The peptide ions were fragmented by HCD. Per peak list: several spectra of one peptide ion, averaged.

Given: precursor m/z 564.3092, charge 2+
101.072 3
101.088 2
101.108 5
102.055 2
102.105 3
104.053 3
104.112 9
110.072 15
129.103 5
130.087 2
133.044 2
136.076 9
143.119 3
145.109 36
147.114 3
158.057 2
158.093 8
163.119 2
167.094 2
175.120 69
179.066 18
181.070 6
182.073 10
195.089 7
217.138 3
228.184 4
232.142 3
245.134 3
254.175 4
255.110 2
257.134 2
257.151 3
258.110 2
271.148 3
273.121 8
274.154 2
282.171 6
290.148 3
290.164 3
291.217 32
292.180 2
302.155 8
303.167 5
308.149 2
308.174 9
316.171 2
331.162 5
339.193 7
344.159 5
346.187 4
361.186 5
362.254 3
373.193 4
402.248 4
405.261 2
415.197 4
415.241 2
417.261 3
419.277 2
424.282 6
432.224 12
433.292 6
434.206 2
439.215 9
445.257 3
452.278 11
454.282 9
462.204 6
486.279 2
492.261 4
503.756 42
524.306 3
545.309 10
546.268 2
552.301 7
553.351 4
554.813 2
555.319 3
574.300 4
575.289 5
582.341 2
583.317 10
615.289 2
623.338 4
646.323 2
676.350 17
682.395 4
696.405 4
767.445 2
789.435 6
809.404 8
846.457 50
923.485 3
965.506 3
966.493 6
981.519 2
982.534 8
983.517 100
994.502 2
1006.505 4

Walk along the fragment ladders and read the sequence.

A precursor at m/z 564.3092 with charge 2+ means a neutral mass of 1126.604 Da.

y series (read from the C-terminus; start 19.018, water plus a proton):
y1 175.120: +156.102 = R
y2 290.148: +115.028 = D
y3 361.186: +71.038 = A
y4 432.224: +71.038 = A
y5 545.309: +113.085 = L/I
y6 676.350: +131.041 = M
y7 789.435: +113.085 = L/I
y8 846.457: +57.022 = G
The whole peptide (MH+) lies 281.15 above the last y ion, matching H with the terminal +144.10

For the b series, read from the N-terminus and start from a proton (1.007):
b1 282.171: +281.164 = H with the terminal +144.10
b2 339.193: +57.022 = G
b3 452.278: +113.085 = L/I
b4 583.317: +131.039 = M
b5 696.405: +113.088 = L/I
b6 767.445: +71.040 = A
Gap from the last b ion to MH+ - H2O: 342.16 = a stretch that the mass alone does not identify

The spectrum matches (+144.10)-HGIMIAADR, whose calculated mass is 1126.604 Da. Note that the steps do not separate L from I.

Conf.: 99%
Marked peaks: imm M = 104.05, imm H = 110.07, cleaved tag = 145.11, y1-NH3 = 158.09, y1 = 175.12, a1 = 254.18, AAD internal = 258.11, y2-NH3 = 273.12, b1 = 282.17, y2 = 290.15, GIM internal = 302.16, MIA internal = 316.17, b2 = 339.19, y3-NH3 = 344.16, y3 = 361.19, y4-NH3 = 415.20, GIMI internal = 415.24, a3 = 424.28, y4 = 432.22, b3 = 452.28, y5 = 545.31, a4 = 555.32, b4 = 583.32, y6 = 676.35, b5 = 696.41, b6 = 767.45, y7 = 789.44, y8 = 846.46